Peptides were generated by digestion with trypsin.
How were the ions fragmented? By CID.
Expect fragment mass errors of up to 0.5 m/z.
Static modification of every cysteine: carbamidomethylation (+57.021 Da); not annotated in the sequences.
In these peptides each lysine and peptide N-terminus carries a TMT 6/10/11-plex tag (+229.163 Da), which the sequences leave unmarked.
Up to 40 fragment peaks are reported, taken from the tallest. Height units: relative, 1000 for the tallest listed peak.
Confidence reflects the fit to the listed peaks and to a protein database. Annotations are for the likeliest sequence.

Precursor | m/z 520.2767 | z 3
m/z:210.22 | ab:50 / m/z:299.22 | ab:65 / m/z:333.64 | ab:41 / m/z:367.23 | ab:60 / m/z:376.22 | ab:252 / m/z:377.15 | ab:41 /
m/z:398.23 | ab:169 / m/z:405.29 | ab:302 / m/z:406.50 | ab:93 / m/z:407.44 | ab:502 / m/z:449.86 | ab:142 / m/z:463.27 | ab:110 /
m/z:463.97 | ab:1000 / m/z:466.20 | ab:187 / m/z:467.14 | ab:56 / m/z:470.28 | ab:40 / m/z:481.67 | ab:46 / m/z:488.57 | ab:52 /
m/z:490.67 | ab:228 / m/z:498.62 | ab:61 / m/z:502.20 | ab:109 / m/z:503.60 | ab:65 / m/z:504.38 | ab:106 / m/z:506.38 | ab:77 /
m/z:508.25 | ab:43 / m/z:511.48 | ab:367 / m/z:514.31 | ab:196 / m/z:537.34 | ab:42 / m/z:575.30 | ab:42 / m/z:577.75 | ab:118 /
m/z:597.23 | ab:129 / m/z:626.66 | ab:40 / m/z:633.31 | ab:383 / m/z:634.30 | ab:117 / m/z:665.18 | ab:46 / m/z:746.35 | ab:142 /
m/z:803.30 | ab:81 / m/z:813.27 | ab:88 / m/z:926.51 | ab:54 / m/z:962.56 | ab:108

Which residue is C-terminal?
R, arginine.

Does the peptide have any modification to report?
No modification to report.

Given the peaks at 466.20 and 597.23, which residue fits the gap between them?
The match is methionine (M): gap 131.03, residue mass 131.04.

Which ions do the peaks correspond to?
{"y3": 405.29, "y5": 633.31, "y6": 746.35, "y8": 962.56, "y8^2+": 481.67, "b1": 367.23, "b2": 466.20, "b3": 597.23, "b3^2+": 299.22, "b5": 813.27, "b5^2+": 407.44, "b6": 926.51, "b6^2+": 463.97, "b8^2+": 577.75, "y4-H2O": 502.20, "b5-H2O^2+": 398.23, "b7-H2O^2+": 511.48, "precursor-H2O^3+": 514.31, "b2 13C": 467.14, "y5 13C": 634.30}

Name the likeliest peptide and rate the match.
HVMSELLDTER [98%]